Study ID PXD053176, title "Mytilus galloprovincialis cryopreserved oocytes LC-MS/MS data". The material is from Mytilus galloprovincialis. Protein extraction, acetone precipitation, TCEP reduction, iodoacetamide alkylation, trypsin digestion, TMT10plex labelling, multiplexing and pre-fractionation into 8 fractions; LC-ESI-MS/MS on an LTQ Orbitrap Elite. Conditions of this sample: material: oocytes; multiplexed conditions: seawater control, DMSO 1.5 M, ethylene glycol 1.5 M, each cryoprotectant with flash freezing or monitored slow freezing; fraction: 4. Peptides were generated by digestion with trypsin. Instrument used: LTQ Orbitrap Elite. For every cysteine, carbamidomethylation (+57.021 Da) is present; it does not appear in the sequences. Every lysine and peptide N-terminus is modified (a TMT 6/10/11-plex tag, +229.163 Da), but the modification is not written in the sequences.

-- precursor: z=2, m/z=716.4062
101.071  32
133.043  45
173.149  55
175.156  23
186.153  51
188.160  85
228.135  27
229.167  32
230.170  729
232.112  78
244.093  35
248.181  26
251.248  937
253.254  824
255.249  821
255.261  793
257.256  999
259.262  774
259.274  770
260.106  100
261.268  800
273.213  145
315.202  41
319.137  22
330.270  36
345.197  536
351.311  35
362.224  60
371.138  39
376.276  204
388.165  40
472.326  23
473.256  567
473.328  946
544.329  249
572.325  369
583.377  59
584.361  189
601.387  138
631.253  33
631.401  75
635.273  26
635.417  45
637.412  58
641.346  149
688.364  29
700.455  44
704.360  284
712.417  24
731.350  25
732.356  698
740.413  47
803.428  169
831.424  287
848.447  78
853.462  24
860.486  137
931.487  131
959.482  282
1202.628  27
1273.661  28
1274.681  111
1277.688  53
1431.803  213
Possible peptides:
1) DQVCVQPK, 0.99
Elemental formula: C56[13C]8H108N14[15N]2O18S
Calculated monoisotopic mass: 1430.7957 Da
Mass error: +1.5 ppm
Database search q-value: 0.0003
Protein match: DUF229 domain containing protein (MGAL_10B011742, A0A8B6GZP1)
Organism: Mytilus galloprovincialis
Precursor neutral mass: 1430.798 Da
Peak identities: 376.276 = y1; 473.328 = y2; 601.387 = y3; 700.455 = y4; 860.486 = y5; 345.197 = b1; 473.256 = b2; 572.325 = b3; 732.356 = b4; 831.424 = b5; 959.482 = b6; 583.377 = y3-H2O; 584.361 = y3-NH3; 544.329 = a3; 704.360 = a4; 803.428 = a5; 931.487 = a6; 1431.803 = prec; 388.165 = internal QVC; 101.071 = Imm-Q; 133.043 = Imm-C(cam); 230.170 = intact tag